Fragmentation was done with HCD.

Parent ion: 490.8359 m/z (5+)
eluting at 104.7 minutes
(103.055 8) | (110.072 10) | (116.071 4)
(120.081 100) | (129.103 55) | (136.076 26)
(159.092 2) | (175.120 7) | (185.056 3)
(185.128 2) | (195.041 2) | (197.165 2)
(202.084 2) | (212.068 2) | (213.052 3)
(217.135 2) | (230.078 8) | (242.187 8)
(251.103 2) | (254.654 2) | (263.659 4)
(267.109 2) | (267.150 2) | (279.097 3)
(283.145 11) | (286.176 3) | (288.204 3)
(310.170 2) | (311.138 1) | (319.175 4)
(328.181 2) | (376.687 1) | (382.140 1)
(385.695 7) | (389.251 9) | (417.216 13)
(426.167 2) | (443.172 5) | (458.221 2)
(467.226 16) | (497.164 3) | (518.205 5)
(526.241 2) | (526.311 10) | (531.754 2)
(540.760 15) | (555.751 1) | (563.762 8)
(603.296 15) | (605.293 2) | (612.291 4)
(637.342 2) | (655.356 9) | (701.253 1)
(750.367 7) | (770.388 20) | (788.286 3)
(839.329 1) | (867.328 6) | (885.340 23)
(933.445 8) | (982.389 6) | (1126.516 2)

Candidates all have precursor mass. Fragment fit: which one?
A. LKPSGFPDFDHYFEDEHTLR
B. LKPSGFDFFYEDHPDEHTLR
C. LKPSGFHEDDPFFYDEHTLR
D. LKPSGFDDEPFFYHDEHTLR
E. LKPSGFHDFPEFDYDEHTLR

Selected: C, LKPSGFHEDDPFFYDEHTLR. Matches (b and y ions) = 10 for A, 10 for B, 16 for C, 10 for D and 12 for E.

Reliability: firm
Ion assignments:
imm H: 110.072
imm F: 120.081
imm Y: 136.076
y1: 175.120
b2: 242.187
internal-YD-CO: 251.103
y4-H2O++: 254.654
y4++: 263.659
internal-HE: 267.109
internal-YD: 279.097
internal-FY-CO: 283.145
y2: 288.204
internal-FY: 311.138
y5-H2O++: 319.175
y5++: 328.181
y6-H2O++: 376.687
internal-HED: 382.140
y6++: 385.695
y3: 389.251
internal-FYD: 426.167
y7-H2O++: 458.221
y7++: 467.226
internal-HEDD: 497.164
internal-PSGFH: 526.241
y4: 526.311
y8-H2O++: 531.754
y8++: 540.760
b10++: 563.762
y9-H2O++: 605.293
b11++: 612.291
y5-H2O: 637.342
y5: 655.356
y6: 770.388
y7: 933.445
b10: 1126.516